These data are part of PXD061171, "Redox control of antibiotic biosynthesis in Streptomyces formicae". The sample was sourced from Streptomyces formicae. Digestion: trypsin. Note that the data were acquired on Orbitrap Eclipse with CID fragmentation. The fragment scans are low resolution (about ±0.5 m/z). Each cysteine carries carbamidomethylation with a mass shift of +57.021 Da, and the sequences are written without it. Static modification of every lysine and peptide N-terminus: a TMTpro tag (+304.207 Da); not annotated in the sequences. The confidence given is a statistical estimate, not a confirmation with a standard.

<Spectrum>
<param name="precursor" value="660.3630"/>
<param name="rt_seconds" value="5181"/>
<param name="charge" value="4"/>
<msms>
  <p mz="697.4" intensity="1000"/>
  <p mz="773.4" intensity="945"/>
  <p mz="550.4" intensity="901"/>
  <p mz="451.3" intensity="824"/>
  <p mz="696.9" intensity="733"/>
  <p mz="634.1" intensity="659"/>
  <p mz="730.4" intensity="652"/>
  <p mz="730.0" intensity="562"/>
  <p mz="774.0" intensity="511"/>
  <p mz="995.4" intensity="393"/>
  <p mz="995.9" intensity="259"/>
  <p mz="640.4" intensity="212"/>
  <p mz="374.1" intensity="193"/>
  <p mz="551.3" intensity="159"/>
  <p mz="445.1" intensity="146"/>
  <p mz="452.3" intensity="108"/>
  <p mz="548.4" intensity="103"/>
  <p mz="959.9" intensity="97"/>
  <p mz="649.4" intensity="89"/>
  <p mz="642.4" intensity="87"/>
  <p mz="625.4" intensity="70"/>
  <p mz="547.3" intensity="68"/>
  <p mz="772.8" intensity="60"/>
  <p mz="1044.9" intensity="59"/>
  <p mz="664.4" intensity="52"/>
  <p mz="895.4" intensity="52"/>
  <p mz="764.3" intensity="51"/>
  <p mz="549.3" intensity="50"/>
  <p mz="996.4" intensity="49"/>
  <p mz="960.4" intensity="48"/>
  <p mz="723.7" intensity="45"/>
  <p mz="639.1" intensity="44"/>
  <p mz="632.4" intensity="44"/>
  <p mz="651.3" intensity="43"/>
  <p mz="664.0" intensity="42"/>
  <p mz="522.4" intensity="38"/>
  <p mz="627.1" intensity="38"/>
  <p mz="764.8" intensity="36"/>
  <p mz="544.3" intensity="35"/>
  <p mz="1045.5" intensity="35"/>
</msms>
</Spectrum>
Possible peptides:
* AVALDAYDHADVPFEAVVK (prob. 99%)
Modifications: only the fixed ones
Chemical formula: C109[13C]14H190N24[15N]4O35
Calculated mass: 2637.4299 Da
Matched intensity: 40%
Cleavages seen: 6 of 18
Protein: Carrier domain-containing protein (KY5_2298c, A0A291Q723)
Protein positions: 1272-1290
Fragment matches:
ion	m/z
b12^2	773.4
y2	550.4
y1	451.3
b16^2	995.4
y2 13C	551.3
y1 13C	452.3
b15^2	959.9
y3	649.4
b4-17	642.4
y7^2	547.3
b17^2	1044.9
b14^2	895.4
y3-17	632.4